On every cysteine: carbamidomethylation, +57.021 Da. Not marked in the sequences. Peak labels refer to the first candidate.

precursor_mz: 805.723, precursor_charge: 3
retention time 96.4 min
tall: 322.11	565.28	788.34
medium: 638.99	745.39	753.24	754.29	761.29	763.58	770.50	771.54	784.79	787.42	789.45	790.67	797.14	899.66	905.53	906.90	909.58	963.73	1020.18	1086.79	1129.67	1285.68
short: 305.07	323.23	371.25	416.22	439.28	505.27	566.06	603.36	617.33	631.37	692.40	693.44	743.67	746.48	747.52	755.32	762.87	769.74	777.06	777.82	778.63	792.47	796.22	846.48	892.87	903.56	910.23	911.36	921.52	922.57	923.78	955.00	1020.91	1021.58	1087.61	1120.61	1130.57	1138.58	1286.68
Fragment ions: 846.48 [y7], 903.56 [y8], 1129.67 [y10], 565.28 [y10^2], 638.99 [y11^2], 754.29 [y13^2], 899.66 [y15^2], 963.73 [y17^2], 1020.18 [y18^2], 617.33 [b6], 1138.58 [b10], 1285.68 [b11], 784.79 [b14^2], 631.37 [y5-NH3], 1120.61 [b10-H2O], 747.52 [b13-H2O^2], 1130.57 [y10 M+1], 1286.68 [b11 M+1]
Sequence: DFLLGAYQTEFPEGPTEQLMK as its M+1 isotope (0.80)

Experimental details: In terms of species, the sample is from Mus musculus. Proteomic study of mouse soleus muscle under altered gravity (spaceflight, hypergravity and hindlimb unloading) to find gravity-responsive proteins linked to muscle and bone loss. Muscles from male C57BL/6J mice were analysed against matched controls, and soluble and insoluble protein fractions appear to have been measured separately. Enzymatic digestion was performed using trypsin. Which instrument and fragmentation? LTQ Orbitrap Elite and CID. Fragment m/z values are accurate only to about 0.5.